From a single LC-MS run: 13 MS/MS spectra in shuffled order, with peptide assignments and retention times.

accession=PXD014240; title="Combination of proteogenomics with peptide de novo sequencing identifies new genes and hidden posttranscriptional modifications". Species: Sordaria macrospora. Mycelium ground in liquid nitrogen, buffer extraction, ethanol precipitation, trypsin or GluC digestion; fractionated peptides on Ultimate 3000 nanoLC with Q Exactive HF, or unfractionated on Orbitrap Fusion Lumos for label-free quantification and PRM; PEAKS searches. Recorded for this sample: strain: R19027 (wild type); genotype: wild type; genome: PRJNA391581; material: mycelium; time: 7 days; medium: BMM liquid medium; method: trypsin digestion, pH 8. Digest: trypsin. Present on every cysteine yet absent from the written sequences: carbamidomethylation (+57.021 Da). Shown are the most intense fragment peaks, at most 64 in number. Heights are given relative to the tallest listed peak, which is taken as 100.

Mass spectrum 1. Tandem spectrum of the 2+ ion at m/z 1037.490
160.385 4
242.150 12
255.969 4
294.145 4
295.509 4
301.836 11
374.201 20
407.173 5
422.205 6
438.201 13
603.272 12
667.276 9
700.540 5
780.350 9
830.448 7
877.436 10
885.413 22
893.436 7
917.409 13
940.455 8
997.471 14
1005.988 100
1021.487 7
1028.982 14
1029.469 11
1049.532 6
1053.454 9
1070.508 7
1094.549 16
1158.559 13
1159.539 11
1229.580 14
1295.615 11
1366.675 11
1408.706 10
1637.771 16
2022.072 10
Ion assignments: 294.15 = y2; 438.20 = y4; 667.28 = y6; 780.35 = y7; 893.44 = y8; 1021.49 = y9; 1158.56 = y10; 1229.58 = y11; 242.15 = b2; 374.20 = y4-CH4SO; 603.27 = y6-CH4SO; 1094.55 = y10-CH4SO; 1028.98 = p-NH3++
ID: LQGTNMEAAHQLINDSGM[Oxidation]K, 0.99
RT (min): 36.3

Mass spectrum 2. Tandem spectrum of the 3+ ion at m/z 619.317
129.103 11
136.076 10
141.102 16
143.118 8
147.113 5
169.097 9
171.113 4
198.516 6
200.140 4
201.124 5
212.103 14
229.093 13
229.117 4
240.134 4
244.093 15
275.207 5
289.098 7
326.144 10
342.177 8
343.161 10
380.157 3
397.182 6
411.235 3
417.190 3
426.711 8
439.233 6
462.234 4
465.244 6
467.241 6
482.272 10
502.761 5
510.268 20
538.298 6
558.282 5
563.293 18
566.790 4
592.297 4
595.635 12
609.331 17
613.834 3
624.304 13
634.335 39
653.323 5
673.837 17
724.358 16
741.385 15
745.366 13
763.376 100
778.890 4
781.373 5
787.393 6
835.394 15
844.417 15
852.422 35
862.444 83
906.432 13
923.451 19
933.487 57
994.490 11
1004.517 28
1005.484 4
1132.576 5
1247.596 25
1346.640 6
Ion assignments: 147.11 = y1; 275.21 = y2; 563.29 = y4; 634.34 = y5; 763.38 = y6; 862.44 = y7; 933.49 = y8; 467.24 = y8++; 1004.52 = y9; 502.76 = y9++; 1132.58 = y10; 566.79 = y10++; 1247.60 = y11; 624.30 = y11++; 673.84 = y12++; 787.39 = y14++; 844.42 = y15++; 595.64 = y16+++; 169.10 = b2; 397.18 = b4; 510.27 = b5; 609.33 = b6; 724.36 = b7; 852.42 = b8; 923.45 = b9; 994.49 = b10; 129.10 = y1-H2O; 745.37 = y6-H2O; 558.28 = y10-NH3++; 778.89 = y14-NH3++; 380.16 = b4-NH3; 835.39 = b8-NH3; 906.43 = b9-NH3; 141.10 = a2; 482.27 = a5; 143.12 = int. AV-CO; 171.11 = int. AV; 201.12 = int. VE-CO; 212.10 = int. PN; 229.09 = int. NN; 229.12 = int. VE; 244.09 = int. DQ; 289.10 = int. CQ; 326.14 = int. PNN; 342.18 = int. NNI; 343.16 = int. VDQ; 417.19 = int. CQK; 538.30 = int. PNNIV; 653.32 = int. PNNIVD
ID: APNNIVDQAAVEACQKK, 0.99
RT (min): 30.8

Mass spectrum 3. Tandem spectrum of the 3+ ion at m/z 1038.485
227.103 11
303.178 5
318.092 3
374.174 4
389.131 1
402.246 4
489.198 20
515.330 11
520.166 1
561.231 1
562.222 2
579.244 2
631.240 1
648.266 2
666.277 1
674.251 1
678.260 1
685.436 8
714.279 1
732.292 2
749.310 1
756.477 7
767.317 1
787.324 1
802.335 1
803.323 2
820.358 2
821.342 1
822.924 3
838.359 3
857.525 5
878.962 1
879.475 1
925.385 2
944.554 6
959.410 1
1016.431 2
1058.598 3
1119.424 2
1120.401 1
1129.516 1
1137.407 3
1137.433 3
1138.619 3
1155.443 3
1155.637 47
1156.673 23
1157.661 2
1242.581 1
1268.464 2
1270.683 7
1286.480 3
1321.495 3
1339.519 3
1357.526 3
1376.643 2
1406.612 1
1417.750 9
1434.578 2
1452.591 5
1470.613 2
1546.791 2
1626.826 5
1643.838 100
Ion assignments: 303.18 = y2; 402.25 = y3; 515.33 = y4; 685.44 = y6; 756.48 = y7; 857.53 = y8; 944.55 = y9; 1058.60 = y10; 1155.64 = y11; 1270.68 = y12; 1417.75 = y13; 1546.79 = y14; 1643.84 = y15; 878.96 = y16++; 579.24 = b5; 666.28 = b6; 767.32 = b7; 838.36 = b8; 925.39 = b9; 1155.44 = b11; 1286.48 = b12; 1357.53 = b13; 1470.61 = b14; 1138.62 = y11-NH3; 1626.83 = y15-NH3; 561.23 = b5-H2O; 562.22 = b5-NH3; 648.27 = b6-H2O; 749.31 = b7-H2O; 820.36 = b8-H2O; 821.34 = b8-NH3; 1137.43 = b11-H2O; 1268.46 = b12-H2O; 1339.52 = b13-H2O; 1406.61 = b14-CH4SO; 1452.59 = b14-H2O; 227.10 = int. PE; 318.09 = int. SDD; 374.17 = int. PEF; 389.13 = int. ASDD; 489.20 = int. PEFD
ID: QTTM[Oxidation]TSTASDDMAIPEFDPNSTAGILVQR, 0.99
RT (min): 80.5

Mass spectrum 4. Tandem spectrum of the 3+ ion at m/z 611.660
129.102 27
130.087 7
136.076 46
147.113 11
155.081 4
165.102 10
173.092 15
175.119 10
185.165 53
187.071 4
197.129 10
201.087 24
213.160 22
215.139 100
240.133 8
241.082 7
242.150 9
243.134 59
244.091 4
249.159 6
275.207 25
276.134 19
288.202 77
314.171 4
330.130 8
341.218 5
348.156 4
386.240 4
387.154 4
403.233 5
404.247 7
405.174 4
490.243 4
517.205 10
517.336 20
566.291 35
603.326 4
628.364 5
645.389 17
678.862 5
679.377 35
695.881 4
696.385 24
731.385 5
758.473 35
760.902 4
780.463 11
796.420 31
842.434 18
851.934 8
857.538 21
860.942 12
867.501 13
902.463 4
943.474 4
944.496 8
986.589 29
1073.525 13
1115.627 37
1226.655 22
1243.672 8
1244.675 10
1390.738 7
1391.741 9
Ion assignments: 147.11 = y1; 275.21 = y2; 404.25 = y3; 517.34 = y4; 645.39 = y5; 758.47 = y6; 857.54 = y7; 986.59 = y8; 1115.63 = y9; 1243.67 = y10; 1390.74 = y11; 695.88 = y11++; 243.13 = b2; 314.17 = b3; 129.10 = y1-H2O; 130.09 = y1-NH3; 386.24 = y3-H2O; 628.36 = y5-NH3; 1226.66 = y10-NH3; 851.93 = y14-NH3++; 215.14 = a2; 173.09 = int. EA-CO; 185.17 = int. VL-CO; 201.09 = int. EA; 213.16 = int. VL; 242.15 = int. LQ; 276.13 = int. FQ; 330.13 = int. EAE; 341.22 = int. VLQ; 348.16 = int. AEF; 405.17 = int. EFQ; 1244.68 = y10 13C; 1391.74 = y11 13C
ID: LEAEFQEEVLQLEKK, 0.99
RT (min): 58.7

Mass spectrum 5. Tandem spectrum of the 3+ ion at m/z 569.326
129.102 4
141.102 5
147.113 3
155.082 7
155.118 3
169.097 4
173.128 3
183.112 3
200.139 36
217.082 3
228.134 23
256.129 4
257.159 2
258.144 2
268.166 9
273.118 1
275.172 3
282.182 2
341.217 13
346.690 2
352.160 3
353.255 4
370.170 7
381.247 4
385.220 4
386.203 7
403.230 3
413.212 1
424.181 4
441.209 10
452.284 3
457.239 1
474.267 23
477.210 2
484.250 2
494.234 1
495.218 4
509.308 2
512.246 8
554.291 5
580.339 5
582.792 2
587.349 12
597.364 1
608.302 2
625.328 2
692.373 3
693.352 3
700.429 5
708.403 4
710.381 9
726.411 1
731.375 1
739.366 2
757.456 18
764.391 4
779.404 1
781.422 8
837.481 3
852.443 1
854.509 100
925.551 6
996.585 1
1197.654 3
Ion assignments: 147.11 = y1; 275.17 = y2; 403.23 = y3; 474.27 = y4; 587.35 = y5; 700.43 = y6; 757.46 = y7; 854.51 = y8; 925.55 = y9; 996.59 = y10; 1197.65 = y12; 228.13 = b2; 341.22 = b3; 509.31 = b5; 710.38 = b7; 781.42 = b8; 129.10 = y1-H2O; 257.16 = y2-H2O; 258.14 = y2-NH3; 385.22 = y3-H2O; 386.20 = y3-NH3; 457.24 = y4-NH3; 837.48 = y8-NH3; 692.37 = b7-H2O; 693.35 = b7-NH3; 764.39 = b8-NH3; 200.14 = a2; 141.10 = int. PA-CO; 155.08 = int. PG; 169.10 = int. PA; 256.13 = int. PAS; 268.17 = int. PGL; 273.12 = int. ASN; 282.18 = int. LPA; 370.17 = int. PASN; 381.25 = int. PGLI; 441.21 = int. PASNA; 452.28 = int. PGLIA; 512.25 = int. PASNAA
ID: NILPASNAAPGLIAQQK, 0.99
RT (min): 55.4

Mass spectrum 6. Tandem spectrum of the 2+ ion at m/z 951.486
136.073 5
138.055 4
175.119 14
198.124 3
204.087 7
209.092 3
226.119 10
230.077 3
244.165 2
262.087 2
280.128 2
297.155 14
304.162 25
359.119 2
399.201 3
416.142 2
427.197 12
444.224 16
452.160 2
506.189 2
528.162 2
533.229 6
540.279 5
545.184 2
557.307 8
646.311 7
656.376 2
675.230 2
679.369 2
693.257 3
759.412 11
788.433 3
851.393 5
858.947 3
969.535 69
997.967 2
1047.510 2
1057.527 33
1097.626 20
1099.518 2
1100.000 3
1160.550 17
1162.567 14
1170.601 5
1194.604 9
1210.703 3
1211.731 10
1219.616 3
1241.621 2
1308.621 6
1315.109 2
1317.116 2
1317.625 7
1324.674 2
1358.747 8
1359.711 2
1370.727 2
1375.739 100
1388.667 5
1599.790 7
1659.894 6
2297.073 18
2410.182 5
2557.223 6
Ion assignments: 175.12 = y1; 304.16 = y2; 533.23 = y5; 646.31 = y6; 759.41 = y7; 969.54 = y9; 1097.63 = y10; 1210.70 = y11; 416.14 = b4; 545.18 = b5; 528.16 = b5-NH3; 675.23 = b6-NH3; 230.08 = int. GGD; 359.12 = int. END; 506.19 = int. NDEF
ID: GENDEFLKPIIIGGDER, 0.99
RT (min): 61.7

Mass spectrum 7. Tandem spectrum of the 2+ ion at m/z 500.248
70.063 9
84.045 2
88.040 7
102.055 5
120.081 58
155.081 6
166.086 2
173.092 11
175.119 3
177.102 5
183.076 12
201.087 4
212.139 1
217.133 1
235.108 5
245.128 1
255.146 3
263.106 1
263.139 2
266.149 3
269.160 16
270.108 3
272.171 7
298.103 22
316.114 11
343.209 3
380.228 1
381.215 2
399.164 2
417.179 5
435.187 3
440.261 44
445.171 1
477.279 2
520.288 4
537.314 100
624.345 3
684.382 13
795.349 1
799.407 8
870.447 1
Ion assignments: 175.12 = y1; 272.17 = y2; 343.21 = y3; 440.26 = y4; 537.31 = y5; 269.16 = y5++; 684.38 = y6; 799.41 = y7; 870.45 = y8; 201.09 = b2; 316.11 = b3; 255.15 = y2-NH3; 520.29 = y5-NH3; 183.08 = b2-H2O; 298.10 = b3-H2O; 445.17 = b4-H2O; 102.06 = a1; 173.09 = a2; 217.13 = int. FP-CO; 245.13 = int. FP; 266.15 = int. PPA; 84.05 = imm(E-H2O); 88.04 = imm(D); 120.08 = imm(F)
ID: EADFPPAPR, 0.99
RT (min): 29.6

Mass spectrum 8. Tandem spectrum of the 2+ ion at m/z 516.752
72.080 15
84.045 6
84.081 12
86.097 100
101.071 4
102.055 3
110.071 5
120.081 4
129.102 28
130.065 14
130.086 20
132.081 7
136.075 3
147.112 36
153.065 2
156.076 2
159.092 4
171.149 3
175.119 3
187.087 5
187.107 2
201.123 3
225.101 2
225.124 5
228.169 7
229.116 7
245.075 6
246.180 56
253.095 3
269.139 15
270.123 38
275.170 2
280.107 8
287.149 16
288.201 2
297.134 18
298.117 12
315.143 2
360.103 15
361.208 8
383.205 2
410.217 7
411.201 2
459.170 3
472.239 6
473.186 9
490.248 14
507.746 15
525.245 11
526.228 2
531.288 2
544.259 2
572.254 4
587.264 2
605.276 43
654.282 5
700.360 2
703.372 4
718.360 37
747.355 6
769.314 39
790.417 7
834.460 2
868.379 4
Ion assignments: 147.11 = y1; 246.18 = y2; 361.21 = y3; 490.25 = y4; 605.28 = y5; 718.36 = y6; 315.14 = b2; 129.10 = y1-H2O; 130.09 = y1-NH3; 228.17 = y2-H2O; 472.24 = y4-H2O; 587.26 = y5-H2O; 297.13 = b2-H2O; 298.12 = b2-NH3; 410.22 = b3-H2O; 411.20 = b3-NH3; 525.25 = b4-H2O; 526.23 = b4-NH3; 654.28 = b5-H2O; 769.31 = b6-H2O; 868.38 = b7-H2O; 101.07 = a1; 287.15 = a2; 507.75 = p-H2O++; 201.12 = int. LD-CO; 229.12 = int. LD; 245.08 = int. DE; 360.10 = int. DED; 459.17 = int. DEDV; 473.19 = int. LDED; 72.08 = imm(V); 84.05 = imm(E-H2O); 84.08 = imm(K-NH3); 86.10 = imm(L/I); 102.06 = imm(E); 159.09 = imm(W)
ID: QWLDEDVK, 0.99
RT (min): 34.1

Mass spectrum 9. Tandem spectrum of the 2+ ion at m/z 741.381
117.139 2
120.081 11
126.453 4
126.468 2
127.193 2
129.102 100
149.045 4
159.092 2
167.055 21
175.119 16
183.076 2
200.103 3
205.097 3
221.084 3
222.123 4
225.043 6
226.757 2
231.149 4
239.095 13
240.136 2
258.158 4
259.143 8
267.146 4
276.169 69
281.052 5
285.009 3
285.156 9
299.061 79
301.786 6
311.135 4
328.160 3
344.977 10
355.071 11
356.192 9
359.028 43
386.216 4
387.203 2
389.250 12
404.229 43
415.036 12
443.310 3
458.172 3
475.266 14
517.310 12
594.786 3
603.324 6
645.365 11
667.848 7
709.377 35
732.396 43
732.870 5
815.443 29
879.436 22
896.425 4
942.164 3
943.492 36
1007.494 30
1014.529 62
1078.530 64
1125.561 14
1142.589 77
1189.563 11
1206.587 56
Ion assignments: 175.12 = y1; 389.25 = y3; 517.31 = y4; 645.37 = y5; 732.40 = y6; 879.44 = y7; 1007.49 = y8; 1078.53 = y9; 667.85 = y11++; 276.17 = b2; 404.23 = b3; 475.27 = b4; 603.32 = b5; 1206.59 = b10; 943.49 = y8-CH4SO; 1014.53 = y9-CH4SO; 1142.59 = y10-CH4SO; 258.16 = b2-H2O; 259.14 = b2-NH3; 386.22 = b3-H2O; 387.20 = b3-NH3; 1189.56 = b10-NH3; 709.38 = p-CH4SO++; 732.87 = p-NH3++; 200.10 = int. QA; 328.16 = int. QAQ; 120.08 = imm(F)
ID: FKQAQM[Oxidation]SQQITR, 0.99
RT (min): 10.5

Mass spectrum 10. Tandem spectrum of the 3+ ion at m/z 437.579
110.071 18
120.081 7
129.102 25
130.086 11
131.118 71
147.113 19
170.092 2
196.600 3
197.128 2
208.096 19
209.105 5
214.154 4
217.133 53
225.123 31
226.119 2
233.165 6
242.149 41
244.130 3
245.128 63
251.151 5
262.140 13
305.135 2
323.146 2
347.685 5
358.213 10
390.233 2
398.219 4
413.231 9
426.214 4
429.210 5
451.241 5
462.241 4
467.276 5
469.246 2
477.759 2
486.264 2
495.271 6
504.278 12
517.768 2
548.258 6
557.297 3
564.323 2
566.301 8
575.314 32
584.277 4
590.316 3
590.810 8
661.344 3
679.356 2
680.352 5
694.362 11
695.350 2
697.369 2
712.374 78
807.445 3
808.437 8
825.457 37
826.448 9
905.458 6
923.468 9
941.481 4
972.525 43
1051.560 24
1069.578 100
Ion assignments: 147.11 = y1; 262.14 = y2; 390.23 = y3; 504.28 = y4; 575.31 = y5; 712.37 = y6; 825.46 = y7; 413.23 = y7++; 972.53 = y8; 1069.58 = y9; 242.15 = b2; 807.45 = b7; 129.10 = y1-H2O; 130.09 = y1-NH3; 244.13 = y2-H2O; 486.26 = y4-H2O; 694.36 = y6-H2O; 695.35 = y6-NH3; 347.69 = y6-H2O++; 808.44 = y7-NH3; 477.76 = y8-H2O++; 1051.56 = y9-H2O; 590.32 = y10-H2O++; 590.81 = y10-NH3++; 225.12 = b2-NH3; 469.25 = b4-NH3; 214.15 = a2; 209.11 = int. HA; 217.13 = int. PF-CO; 226.12 = int. QP; 245.13 = int. PF; 251.15 = int. IH; 323.15 = int. HAN; 358.21 = int. PFI; 398.22 = int. FIH; 429.21 = int. ANKD; 451.24 = int. HANK; 495.27 = int. PFIH; 680.35 = int. PFIHAN; 110.07 = imm(H); 120.08 = imm(F)
ID: LQPFIHANKDK, 0.99
RT (min): 11.1

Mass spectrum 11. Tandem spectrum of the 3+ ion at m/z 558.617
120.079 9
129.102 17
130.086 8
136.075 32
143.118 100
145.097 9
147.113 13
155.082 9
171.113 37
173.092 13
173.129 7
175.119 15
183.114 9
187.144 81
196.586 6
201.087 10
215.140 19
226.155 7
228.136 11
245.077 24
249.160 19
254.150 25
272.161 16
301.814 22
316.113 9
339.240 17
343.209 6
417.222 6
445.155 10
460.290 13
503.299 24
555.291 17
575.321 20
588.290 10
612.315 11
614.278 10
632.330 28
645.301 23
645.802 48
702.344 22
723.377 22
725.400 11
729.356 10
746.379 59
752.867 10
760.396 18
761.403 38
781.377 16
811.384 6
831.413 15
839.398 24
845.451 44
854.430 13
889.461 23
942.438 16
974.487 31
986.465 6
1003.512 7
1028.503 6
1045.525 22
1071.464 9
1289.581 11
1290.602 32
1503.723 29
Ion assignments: 147.11 = y1; 503.30 = y4; 632.33 = y5; 746.38 = y6; 845.45 = y7; 974.49 = y8; 1045.53 = y9; 1289.58 = y11; 645.30 = y11++; 1503.72 = y13; 171.11 = b2; 272.16 = b3; 129.10 = y1-H2O; 130.09 = y1-NH3; 729.36 = y6-NH3; 1028.50 = y9-NH3; 254.15 = b3-H2O; 811.38 = b8-H2O; 143.12 = a2; 316.11 = int. DEA; 445.16 = int. DEAE
ID: GLTIDEAEVNEAREK, 0.99
RT (min): 32.4

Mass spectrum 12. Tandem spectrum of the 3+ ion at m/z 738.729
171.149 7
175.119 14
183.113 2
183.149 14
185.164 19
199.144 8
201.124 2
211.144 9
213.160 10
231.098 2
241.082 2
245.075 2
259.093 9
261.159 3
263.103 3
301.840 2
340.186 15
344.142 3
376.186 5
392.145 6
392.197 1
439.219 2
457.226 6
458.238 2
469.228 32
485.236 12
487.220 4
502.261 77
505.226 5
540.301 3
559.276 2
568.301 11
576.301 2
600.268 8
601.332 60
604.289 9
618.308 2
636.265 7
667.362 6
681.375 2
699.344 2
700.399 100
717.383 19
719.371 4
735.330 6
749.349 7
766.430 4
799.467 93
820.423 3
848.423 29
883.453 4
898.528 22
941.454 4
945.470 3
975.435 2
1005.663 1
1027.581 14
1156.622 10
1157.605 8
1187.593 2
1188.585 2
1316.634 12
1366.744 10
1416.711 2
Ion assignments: 175.12 = y1; 502.26 = y4; 601.33 = y5; 700.40 = y6; 799.47 = y7; 898.53 = y8; 1027.58 = y9; 1156.62 = y10; 1366.74 = y12; 213.16 = b2; 457.23 = b4; 604.29 = b5; 717.38 = b6; 848.42 = b7; 945.47 = b8; 1187.59 = b10; 1316.63 = b11; 485.24 = y4-NH3; 439.22 = b4-H2O; 185.16 = a2; 576.30 = a5; 820.42 = a7; 171.15 = int. VV-CO; 183.15 = int. PI-CO; 199.14 = int. VV; 211.14 = int. PI; 231.10 = int. TE; 241.08 = int. EE-H2O; 245.08 = int. ED; 259.09 = int. EE; 261.16 = int. FL; 263.10 = int. DF; 340.19 = int. PIE; 344.14 = int. VED; 376.19 = int. DFL; 392.15 = int. EDF; 392.20 = int. FLM; 469.23 = int. PIEE; 505.23 = int. EDFL; 568.30 = int. PIEEV; 667.36 = int. PIEEVV
ID: LVEDFLMPIEEVVVVPTER, 0.99
RT (min): 109.0

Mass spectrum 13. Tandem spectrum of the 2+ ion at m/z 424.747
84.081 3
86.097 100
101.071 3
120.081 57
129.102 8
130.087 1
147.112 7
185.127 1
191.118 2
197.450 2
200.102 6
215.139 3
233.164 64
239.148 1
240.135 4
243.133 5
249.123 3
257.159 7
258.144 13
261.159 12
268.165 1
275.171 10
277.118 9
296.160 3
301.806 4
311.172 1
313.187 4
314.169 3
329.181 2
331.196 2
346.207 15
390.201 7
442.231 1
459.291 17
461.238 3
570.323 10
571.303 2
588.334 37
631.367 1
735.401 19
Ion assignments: 147.11 = y1; 275.17 = y2; 346.21 = y3; 459.29 = y4; 588.33 = y5; 735.40 = y6; 261.16 = b2; 390.20 = b3; 129.10 = y1-H2O; 130.09 = y1-NH3; 257.16 = y2-H2O; 258.14 = y2-NH3; 329.18 = y3-NH3; 570.32 = y5-H2O; 571.30 = y5-NH3; 233.16 = a2; 185.13 = int. LA; 200.10 = int. AQ; 215.14 = int. EL-CO; 243.13 = int. EL; 249.12 = int. FE-CO; 277.12 = int. FE; 296.16 = int. ELA-H2O; 313.19 = int. LAQ; 314.17 = int. ELA; 442.23 = int. ELAQ; 461.24 = int. FELA; 84.08 = imm(K-NH3); 86.10 = imm(L/I); 101.07 = imm(Q); 120.08 = imm(F)
ID: LFELAQK, 0.99
RT (min): 34.8